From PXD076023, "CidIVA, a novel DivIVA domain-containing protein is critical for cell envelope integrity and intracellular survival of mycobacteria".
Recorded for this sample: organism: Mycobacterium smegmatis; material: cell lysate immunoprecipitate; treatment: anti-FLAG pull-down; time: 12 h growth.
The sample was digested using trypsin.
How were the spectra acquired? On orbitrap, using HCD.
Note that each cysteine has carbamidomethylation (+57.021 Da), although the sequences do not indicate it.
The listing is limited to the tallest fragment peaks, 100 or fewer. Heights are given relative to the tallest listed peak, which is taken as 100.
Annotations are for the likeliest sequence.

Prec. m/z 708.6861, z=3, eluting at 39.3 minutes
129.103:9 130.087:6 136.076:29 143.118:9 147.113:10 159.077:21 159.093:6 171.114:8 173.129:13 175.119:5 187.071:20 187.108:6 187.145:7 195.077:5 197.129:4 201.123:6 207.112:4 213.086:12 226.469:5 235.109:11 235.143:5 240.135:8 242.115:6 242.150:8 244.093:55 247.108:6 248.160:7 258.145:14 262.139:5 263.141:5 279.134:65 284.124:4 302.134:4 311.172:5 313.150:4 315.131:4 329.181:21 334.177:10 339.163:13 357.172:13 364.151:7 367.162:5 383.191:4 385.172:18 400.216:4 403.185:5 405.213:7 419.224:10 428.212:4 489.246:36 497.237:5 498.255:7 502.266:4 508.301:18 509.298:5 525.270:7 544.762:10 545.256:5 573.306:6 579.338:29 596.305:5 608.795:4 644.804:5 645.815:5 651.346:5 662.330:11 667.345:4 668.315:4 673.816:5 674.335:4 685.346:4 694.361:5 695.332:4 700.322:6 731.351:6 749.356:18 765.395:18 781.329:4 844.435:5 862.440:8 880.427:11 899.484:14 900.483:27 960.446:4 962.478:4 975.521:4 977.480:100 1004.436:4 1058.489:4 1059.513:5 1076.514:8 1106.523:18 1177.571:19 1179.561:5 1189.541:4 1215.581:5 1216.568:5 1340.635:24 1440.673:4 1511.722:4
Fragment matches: immonium Y = 136.076, GL-CO internal = 143.118, a2 = 159.077, GL internal = 171.114, y1 = 175.119, b2 = 187.071, SV internal = 187.108, YA-CO internal = 207.112, PD internal = 213.086, YA internal = 235.109, VY-CO internal = 235.143, ASV-H2O internal = 240.135, AGL internal = 242.150, b3 = 244.093, ASV internal = 258.145, VY internal = 263.141, PDA internal = 284.124, a4 = 329.181, AVY internal = 334.177, b4-H2O = 339.163, b4 = 357.172, YAE internal = 364.151, a5 = 400.216, AVYA internal = 405.213, b5 = 428.212, y9++ = 489.246, b6-H2O = 497.237, y4 = 508.301, y10-H2O++ = 544.762, y10-NH3++ = 545.256, y5 = 579.338, b7-H2O = 596.305, b8-H2O = 667.345, b8 = 685.346, y6 = 694.361, y7 = 765.395, y8 = 880.427, y9-NH3 = 960.446, y9 = 977.480, y10 = 1106.523, y11 = 1177.571, y12 = 1340.635
Proposed sequence: DAGLASVAVYAEPDADAPHVR (prob. 99%)
Mods: none
Elemental formula: C92H142N26O32
Theoretical neutral mass: 2123.0283 Da
Intensity explained: 59%
Bonds covered: 15 of 20
Precursor neutral mass: 2123.036 Da
Order not shown by the fragments: D1-A2, S6-A8, P18-V20